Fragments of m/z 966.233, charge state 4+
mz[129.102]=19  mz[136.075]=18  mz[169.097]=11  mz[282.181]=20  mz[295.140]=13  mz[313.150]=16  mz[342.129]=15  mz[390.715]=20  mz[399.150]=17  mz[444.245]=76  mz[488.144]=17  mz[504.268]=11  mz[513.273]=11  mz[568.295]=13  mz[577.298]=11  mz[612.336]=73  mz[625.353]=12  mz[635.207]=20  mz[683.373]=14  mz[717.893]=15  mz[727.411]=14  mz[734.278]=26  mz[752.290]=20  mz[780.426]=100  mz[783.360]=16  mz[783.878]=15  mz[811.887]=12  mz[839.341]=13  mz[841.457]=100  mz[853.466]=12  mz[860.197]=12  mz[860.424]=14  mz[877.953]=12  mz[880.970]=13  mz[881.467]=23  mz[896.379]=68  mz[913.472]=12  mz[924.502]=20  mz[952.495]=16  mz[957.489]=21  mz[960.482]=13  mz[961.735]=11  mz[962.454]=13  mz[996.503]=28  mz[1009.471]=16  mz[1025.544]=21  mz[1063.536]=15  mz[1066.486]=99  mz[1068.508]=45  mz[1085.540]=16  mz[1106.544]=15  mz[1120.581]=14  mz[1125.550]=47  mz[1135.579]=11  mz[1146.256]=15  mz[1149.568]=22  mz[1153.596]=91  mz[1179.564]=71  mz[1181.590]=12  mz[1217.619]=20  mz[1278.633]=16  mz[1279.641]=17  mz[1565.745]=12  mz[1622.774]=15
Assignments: y1-H2O (129.102); imm. Y (136.075); PA internal (169.097); PLA internal (282.181); PSQ-H2O internal (295.140); PSQ internal (313.150); PED internal (342.129); y8++ (390.715); GPED internal (399.150); y4 (444.245); b10-H2O++ (504.268); b10++ (513.273); b11-H2O++ (568.295); b11++ (577.298); y6 (612.336); PLALTE internal (625.353); y7 (683.373); b14++ (717.893); b7 (727.411); y8 (780.426); y15++ (783.360); y16++ (811.887); b8 (841.457); b17-NH3++ (880.970); y9 (881.467); precursor-H2O++++ (961.735); y10 (996.503); b10 (1025.544); b21++ (1120.581); y11 (1125.550); b11-H2O (1135.579); b11 (1153.596); y15 (1565.745); y16 (1622.774)
Best candidate: ALRVESANPSQPLALTEVEAYGPEDVEDTPAPAPAEK (prob. 90%)
Monoisotopic mass: 3860.8956 Da; Matched intensity: 57%; Cleavages seen: 14 of 36; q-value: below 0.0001; Protein: Serine/threonine protein kinase (Amuc_0196, B2UM91); Location: 511-547; Organism: Akkermansia muciniphila; Observed mass: 3860.903 Da; Order not shown by the fragments: A1-A7, P9-S10, P12-A14, L15-Y21, P23-V26, P32-A33, P34-K37

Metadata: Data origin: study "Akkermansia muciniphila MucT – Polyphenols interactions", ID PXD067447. The biological material was derived from Akkermansia muciniphila ATCC BAA-835. The sample: strain: MucT (ATCC BAA-835); material: cells; medium: basal medium; treatment: vehicle control; time: 12 h. Protease for the digest: trypsin. Precursors were fragmented using HCD; instrument: Orbitrap Exploris 480.